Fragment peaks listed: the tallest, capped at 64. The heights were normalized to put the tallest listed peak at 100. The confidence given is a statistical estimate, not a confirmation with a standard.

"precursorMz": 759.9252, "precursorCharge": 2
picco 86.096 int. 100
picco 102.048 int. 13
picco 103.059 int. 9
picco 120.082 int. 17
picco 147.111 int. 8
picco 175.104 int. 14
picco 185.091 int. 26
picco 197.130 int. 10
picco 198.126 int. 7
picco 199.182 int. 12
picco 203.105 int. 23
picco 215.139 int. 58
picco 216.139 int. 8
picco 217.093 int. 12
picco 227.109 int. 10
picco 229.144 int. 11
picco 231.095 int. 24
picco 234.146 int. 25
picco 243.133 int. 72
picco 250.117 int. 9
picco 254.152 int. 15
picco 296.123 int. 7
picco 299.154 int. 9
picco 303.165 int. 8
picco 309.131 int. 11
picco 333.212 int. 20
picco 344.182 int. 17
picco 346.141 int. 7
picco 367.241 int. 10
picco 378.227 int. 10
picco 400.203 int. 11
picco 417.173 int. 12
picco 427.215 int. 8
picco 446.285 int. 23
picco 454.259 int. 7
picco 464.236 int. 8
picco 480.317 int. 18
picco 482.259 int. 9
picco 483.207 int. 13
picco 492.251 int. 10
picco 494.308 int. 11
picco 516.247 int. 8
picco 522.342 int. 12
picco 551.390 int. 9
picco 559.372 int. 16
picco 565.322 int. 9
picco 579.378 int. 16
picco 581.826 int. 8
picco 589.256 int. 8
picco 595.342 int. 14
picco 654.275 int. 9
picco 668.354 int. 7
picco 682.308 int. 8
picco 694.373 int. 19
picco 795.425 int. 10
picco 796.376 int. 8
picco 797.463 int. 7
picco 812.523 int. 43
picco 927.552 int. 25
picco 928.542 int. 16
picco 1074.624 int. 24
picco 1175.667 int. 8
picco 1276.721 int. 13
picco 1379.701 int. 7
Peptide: LETTFDGPVIIVSK (99%)
Calculated monoisotopic mass: 1517.8341 Da; Matched intensity: 63%; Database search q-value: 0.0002; Taxon: Apis mellifera
Peak identities:
ion	m/z
imm(L/I)	86.096
imm(F)	120.082
y1	147.111
int(TT-CO)	175.104
int(TT-H2O)	185.091
int(PV)	197.130
int(TT)	203.105
a2	215.139
y2-H2O	216.139
int(ET)	231.095
y2	234.146
b2	243.133
int(GPV)	254.152
y3	333.212
b3	344.182
int(FDGP)	417.173
b4-H2O	427.215
y4	446.285
y5	559.372
y13-H2O++	694.373
y8	812.523
y9	927.552
y9 iso1	928.542
y10	1074.624
y11	1175.667
y12	1276.721

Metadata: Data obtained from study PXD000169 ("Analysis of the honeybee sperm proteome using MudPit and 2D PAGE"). Sample origin: Apis mellifera. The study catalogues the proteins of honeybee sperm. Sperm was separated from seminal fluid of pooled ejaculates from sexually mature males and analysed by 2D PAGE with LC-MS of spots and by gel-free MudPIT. Experimental condition: material: sperm; time: adult male, 2-3 weeks after emergence; method: MudPIT, strong cation exchange then C18, Agilent QTOF. Proteolytic enzyme: trypsin.